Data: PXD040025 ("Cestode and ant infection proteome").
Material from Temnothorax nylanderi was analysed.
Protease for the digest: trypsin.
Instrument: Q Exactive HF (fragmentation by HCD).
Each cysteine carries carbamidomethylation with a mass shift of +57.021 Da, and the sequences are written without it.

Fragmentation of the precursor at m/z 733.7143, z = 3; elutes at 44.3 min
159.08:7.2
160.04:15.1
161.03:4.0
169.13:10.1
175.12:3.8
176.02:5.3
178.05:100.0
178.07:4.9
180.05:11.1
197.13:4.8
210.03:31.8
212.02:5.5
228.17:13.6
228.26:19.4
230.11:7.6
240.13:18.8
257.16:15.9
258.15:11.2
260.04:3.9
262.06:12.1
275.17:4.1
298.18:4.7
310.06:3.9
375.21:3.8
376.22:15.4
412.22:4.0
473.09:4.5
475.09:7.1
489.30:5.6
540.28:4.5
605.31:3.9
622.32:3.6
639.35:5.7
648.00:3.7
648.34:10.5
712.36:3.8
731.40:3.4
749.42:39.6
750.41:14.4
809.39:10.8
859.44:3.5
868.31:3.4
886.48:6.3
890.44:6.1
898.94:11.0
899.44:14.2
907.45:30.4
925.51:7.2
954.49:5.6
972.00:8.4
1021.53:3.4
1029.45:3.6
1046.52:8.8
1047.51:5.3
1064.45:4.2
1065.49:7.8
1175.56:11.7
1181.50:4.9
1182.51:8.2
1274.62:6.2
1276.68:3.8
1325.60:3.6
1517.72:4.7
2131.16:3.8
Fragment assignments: y(2) +QK (275.17) | y(3) +T (376.22) | y(4) +L (489.30) | y(6) +PY (749.42) | y(6)++ (375.21) | y(7) +H (886.48) | y(8) +C (1046.52) | y(9) +E (1175.56) | y(10) +V (1274.62) | y(13)++ +TNQ (809.39) | y(15)++ +PV (907.45) | b(2) +AS (159.08) | b(3) +V (258.15) | b(9) (925.51) | y(2)-H2O (257.16) | y(15)-NH3++ (898.94) | b(3)-H2O (240.13) | internal PVT (298.18) | internal PVTN (412.22) | internal PVTNQ (540.28) | internal PVTNQV (639.35)
Possible peptides: {"ASVKPVTNQVECHPYLTQK": "99%"}
Mods: only the fixed ones
Formula: C96H155N27O30S
Monoisotopic mass: 2198.1154 Da
Precursor mass error: +2.6 ppm
Cleavages seen: 12 of 18
Source protein: NADP-dependent oxidoreductase domain-containing protein (DBV15_00782, A0A4S2KPW6)
Residues whose order the peaks leave open: A1-S2, P5-V6, T7-Q9, P14-Y15, Q18-K19